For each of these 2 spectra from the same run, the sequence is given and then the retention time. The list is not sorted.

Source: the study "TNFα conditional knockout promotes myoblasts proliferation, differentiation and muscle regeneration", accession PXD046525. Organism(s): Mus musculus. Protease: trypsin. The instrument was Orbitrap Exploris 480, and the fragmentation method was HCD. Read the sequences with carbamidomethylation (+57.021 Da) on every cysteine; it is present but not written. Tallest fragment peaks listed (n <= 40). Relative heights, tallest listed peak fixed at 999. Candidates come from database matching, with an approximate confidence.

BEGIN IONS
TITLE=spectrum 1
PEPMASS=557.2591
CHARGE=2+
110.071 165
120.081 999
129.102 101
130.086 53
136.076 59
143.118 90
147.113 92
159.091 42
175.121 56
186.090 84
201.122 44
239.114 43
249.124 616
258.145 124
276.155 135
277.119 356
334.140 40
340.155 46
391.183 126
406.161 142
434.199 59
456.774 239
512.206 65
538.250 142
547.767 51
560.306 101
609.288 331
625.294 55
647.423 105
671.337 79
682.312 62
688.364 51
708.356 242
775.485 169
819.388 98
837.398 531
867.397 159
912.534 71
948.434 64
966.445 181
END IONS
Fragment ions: imm F (120.081), y1-18 (129.102), y1-17 (130.086), y1 (147.113), a2 (249.124), y2-18 (258.145), y2 (276.155), b2 (277.119), internal-AFD (334.140), y3 (391.183), b3 (406.161), y4 (538.250), y5 (609.288), y6 (708.356), y7-18 (819.388), y7 (837.398), y8-18 (948.434), y8 (966.445)
Putative IDs: {"FEEVAFDEK": "99%"}
Eluted at 36.6 min

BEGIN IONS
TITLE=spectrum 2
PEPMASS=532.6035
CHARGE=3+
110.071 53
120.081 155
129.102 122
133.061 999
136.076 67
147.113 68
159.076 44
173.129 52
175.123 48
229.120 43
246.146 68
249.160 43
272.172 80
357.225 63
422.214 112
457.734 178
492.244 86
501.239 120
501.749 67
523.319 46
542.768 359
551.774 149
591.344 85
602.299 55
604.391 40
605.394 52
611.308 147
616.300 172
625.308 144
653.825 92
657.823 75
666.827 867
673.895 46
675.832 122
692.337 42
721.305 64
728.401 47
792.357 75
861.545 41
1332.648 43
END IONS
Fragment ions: imm H (110.071), imm F (120.081), y1 (133.061), internal-AS (159.076), a2 (173.129), y2-17 (229.120), y2 (246.146), b3 (357.225), b7^2 (422.214), b8^2 (457.734), b9-18^2 (492.244), b10-18^2 (542.768), b10^2 (551.774), b11-18^2 (616.300), b11^2 (625.308), b12-18^2 (666.827), b12^2 (675.832), b6 (728.401), b12-18 (1332.648)
Putative IDs: {"SLRPHHDASTFTIN": "99%"}
Eluted at 20.6 min